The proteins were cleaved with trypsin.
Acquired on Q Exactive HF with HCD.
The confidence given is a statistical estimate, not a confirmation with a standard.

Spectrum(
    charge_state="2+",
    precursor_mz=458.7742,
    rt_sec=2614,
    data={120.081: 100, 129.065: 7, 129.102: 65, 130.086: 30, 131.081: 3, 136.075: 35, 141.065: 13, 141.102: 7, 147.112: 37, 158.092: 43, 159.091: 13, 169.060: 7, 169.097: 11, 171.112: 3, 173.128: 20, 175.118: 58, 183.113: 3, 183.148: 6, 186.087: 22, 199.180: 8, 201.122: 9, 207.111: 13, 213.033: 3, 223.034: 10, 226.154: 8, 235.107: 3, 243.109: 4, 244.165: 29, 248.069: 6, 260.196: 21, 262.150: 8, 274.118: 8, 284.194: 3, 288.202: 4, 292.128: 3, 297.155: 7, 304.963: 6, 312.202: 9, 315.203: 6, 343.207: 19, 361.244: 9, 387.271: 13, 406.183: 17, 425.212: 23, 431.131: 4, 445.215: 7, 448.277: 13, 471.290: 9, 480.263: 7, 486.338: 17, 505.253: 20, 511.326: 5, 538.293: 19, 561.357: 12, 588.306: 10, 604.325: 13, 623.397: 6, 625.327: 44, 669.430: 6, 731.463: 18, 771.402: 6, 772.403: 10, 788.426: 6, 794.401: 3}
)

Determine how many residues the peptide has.
The peptide is 9 residues long.

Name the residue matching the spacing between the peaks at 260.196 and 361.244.
A gap of 101.048 fits threonine (T), residue mass 101.048.

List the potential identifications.
NAGLISTLK
Estimated probability: 0.99
Other contenders: none close

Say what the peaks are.
129.102 [y1-H2O], 158.092 [a2], 147.112 [y1], 130.086 [y1-NH3], 186.087 [b2], 260.196 [y2], 538.293 [b6-H2O], 731.463 [y7], 448.277 [y4], 561.357 [y5], 361.244 [y3], 169.060 [b2-NH3], 243.109 [b3], 284.194 [int GLI]